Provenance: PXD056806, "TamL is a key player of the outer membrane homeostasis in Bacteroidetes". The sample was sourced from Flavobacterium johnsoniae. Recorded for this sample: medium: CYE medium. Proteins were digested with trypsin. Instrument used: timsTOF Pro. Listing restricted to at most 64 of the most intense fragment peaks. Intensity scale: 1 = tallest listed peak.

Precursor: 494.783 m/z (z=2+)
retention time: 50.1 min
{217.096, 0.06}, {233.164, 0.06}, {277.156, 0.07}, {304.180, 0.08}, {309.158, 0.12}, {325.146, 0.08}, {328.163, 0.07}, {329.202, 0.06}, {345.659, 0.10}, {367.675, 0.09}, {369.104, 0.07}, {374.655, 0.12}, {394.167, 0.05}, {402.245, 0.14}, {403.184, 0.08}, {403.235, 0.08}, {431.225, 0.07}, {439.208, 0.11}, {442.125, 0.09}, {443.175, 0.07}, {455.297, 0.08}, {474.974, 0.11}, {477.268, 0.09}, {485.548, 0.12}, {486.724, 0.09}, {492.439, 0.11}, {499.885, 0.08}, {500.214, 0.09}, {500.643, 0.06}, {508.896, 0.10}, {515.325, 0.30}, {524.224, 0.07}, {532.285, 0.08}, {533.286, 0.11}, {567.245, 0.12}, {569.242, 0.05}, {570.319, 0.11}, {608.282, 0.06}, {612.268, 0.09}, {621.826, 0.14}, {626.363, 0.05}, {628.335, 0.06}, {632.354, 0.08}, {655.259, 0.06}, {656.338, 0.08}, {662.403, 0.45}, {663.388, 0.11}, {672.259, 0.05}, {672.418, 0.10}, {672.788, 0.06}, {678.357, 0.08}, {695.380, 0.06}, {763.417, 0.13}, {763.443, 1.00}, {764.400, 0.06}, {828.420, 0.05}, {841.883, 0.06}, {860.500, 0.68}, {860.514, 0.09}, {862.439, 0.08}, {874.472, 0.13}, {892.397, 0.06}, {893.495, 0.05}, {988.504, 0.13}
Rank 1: GAPTFIINR
Conf.: very strong, 99%
Mods: none | Chemical formula: C45H73N13O12 | Calculated monoisotopic mass: 987.5502 Da | Intensity explained: 36% | Cleavages seen: 5 of 8 | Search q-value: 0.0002 | Taxon: Flavobacterium johnsoniae
Annotation: 309.158 is b4-H2O | 402.245 is y3 | 515.325 is y4 | 662.403 is y5 | 763.443 is y6 | 860.500 is y7